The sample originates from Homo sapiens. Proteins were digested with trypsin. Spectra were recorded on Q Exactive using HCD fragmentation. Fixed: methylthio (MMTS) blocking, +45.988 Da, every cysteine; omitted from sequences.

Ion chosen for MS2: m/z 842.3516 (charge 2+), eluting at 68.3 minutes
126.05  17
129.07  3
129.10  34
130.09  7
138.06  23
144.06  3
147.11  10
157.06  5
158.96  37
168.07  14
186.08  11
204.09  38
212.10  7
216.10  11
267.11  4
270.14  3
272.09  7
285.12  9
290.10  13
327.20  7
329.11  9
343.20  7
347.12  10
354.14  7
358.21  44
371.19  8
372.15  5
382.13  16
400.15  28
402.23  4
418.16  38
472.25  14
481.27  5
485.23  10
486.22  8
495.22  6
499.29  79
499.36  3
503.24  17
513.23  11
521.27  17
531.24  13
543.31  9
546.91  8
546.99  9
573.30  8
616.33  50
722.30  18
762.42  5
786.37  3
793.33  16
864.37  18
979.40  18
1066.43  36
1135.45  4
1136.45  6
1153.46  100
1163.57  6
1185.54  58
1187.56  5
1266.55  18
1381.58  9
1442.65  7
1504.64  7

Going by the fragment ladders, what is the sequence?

Precursor m/z = 842.3516, charge = 2+, neutral mass = 1682.689 Da.

Take water plus a proton (19.018) as the start and read the y series from the C-terminus:
y1 147.11: +128.09 = K
y3 358.21: +211.10 = a gap that could be N + P
y4 472.25: +114.04 = N
y5 573.30: +101.05 = T
y6 722.30: +149.00 = C(+45.99)
y7 793.33: +71.03 = A
y8 864.37: +71.04 = A
y9 979.40: +115.03 = D
y10 1066.43: +87.03 = S
y11 1153.46: +87.03 = S
y12 1266.55: +113.09 = L/I
y13 1381.58: +115.03 = D
Gap between the last y ion and the whole peptide (MH+): 302.12 = a gap, left open

The b ladder begins at 1.007 (a proton) and is read from the N-terminus:
b? 129.07: +128.06 = a gap that could be Q, or A + G
b? 216.10: +87.03 = S
b? 418.16: +202.06 = a gap that could be A + M, or D + S
b? 531.24: +113.08 = L/I

Between the cleavages of b 216.10 and y 1381.58, by the precursor mass: 87.02 = S

From these steps alone: [gap 128.06]SSDLSSDAACTN[gap 211.10]K. L is written for L/I.

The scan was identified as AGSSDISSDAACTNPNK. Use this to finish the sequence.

- AG: calculated 128.059, observed 128.06
- PN: calculated 211.096, observed 211.10
Its calculated mass is 1682.688 Da, and the precursor gives 1682.689.

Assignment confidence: confident, 99%
Peak annotations: 1153.46 (y11) | 358.21 (y3) | 418.16 (b5) | 1066.43 (y10) | 129.10 (y1-H2O) | 400.15 (b5-H2O) | 722.30 (y6) | 864.37 (y8) | 979.40 (y9) | 1266.55 (y12) | 503.24 (a6) | 793.33 (y7) | 472.25 (y4) | 290.10 (int(SSD)) | 531.24 (b6) | 513.23 (b6-H2O) | 216.10 (b3) | 147.11 (y1) | 347.12 (int(GSSD)) | 285.12 (b4-H2O) | 1381.58 (y13) | 573.30 (y5) | 272.09 (int(SSD-H2O)) | 212.10 (int(NP)) | 130.09 (y1-NH3) | 1135.45 (y11-H2O) | 129.07 (b2)